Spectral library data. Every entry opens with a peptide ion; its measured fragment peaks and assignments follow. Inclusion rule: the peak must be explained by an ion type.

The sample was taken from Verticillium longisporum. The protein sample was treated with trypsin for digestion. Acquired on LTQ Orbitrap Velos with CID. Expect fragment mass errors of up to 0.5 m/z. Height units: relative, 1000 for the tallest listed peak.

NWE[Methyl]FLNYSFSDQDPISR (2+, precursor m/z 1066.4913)
	[472.34:1000] [y4]
	[473.25:198] [y4+i]
	[587.41:147] [y5]
	[687.53:114] [b5-NH3]
	[704.21:108] [b5]
	[715.40:262] [y6]
	[830.35:300] [y7]
	[917.53:529] [y8]
	[963.43:111] [b7-H2O]
	[964.54:499] [b7-NH3]
	[965.47:123] [b7-NH3+i]
	[981.51:203] [b7]
	[1046.57:150] [y9-H2O]
	[1151.71:972] [y10]
	[1152.74:523] [y10+i]
	[1197.57:136] [b9-H2O]
	[1198.45:109] [b9-H2O+i]
	[1314.65:242] [y11]
	[1315.54:154] [y11+i]
	[1417.46:112] [b11]
	[1428.64:513] [y12]
	[1429.73:171] [y12+i]
	[1541.86:228] [y13]
	[1542.77:133] [y13+i]
	[1643.61:191] [b13-NH3]
	[1660.52:407] [b13]
	[1661.53:266] [b13+i]
	[1688.75:242] [y14]
	[1689.83:261] [y14+i]
Confidence: 0.85

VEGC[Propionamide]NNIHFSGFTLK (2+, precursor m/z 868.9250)
	[361.24:93] [y3]
	[490.47:51] [y4-H2O]
	[565.40:48] [y5]
	[652.39:295] [y6]
	[671.11:68] [b6-NH3]
	[726.71:64] [y12^2]
	[754.95:1000] [y13^2]
	[773.42:51] [a7]
	[784.33:153] [b7-NH3]
	[799.54:392] [y7]
	[800.47:62] [y7+i]
	[810.66:149] [y14-H2O^2]
	[819.60:169] [y14^2]
	[860.28:253] [precursor-H2O^2]
	[921.33:110] [b8-NH3]
	[936.55:710] [y8]
	[938.39:437] [b8]
	[1049.43:54] [y9]
	[1068.40:96] [b9-NH3]
	[1085.41:264] [b9]
	[1163.71:119] [y10]
	[1172.64:167] [b10]
	[1229.66:56] [b11]
	[1376.65:140] [b12]
	[1590.68:79] [b14]
Confidence: 0.90